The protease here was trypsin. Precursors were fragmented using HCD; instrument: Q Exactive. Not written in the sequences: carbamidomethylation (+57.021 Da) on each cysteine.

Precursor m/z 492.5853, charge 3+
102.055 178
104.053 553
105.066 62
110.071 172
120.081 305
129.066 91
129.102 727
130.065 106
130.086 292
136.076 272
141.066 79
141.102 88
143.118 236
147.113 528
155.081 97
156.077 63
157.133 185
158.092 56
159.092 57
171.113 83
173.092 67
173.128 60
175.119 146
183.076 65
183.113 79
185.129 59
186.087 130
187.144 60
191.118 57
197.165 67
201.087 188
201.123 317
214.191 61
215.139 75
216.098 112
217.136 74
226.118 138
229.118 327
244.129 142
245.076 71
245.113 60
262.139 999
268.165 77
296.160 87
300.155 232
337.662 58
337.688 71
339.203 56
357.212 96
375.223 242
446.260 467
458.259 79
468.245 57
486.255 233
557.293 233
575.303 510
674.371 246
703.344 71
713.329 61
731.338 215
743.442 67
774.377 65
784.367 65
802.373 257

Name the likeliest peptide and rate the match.
KIDEMGGAVEAIDK 99%

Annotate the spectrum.
y2 at 262.139, y1-H2O at 129.102, Imm-M at 104.053, y1 at 147.113, y5 at 575.303, y4 at 446.260, internal ID at 229.118, internal ID-CO at 201.123, y1-NH3 at 130.086, b8 at 802.373, y6 at 674.371, y3 at 375.223, internal AV-CO at 143.118, b4 at 486.255, y5-H2O at 557.293, internal AVE at 300.155, b7 at 731.338, internal EA at 201.087, internal AI-CO at 157.133, Imm-E at 102.055, y2-H2O at 244.129, internal GGA at 186.087, b3 at 357.212, internal GA at 129.066, internal AV at 171.113, a4 at 458.259, internal DE at 245.076, y6²⁺ at 337.688, a7 at 703.344, internal EA-CO at 173.092, b8-H2O at 784.367, a8 at 774.377, internal EA-H2O at 183.076, a2 at 214.191, b7-H2O at 713.329, y2-NH3 at 245.113, internal AI at 185.129, b6²⁺ at 337.662, b4-H2O at 468.245, b3-H2O at 339.203

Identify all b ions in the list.
b3, b4, b6, b7 and b8.

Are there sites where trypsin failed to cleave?
After K1; 1 in total.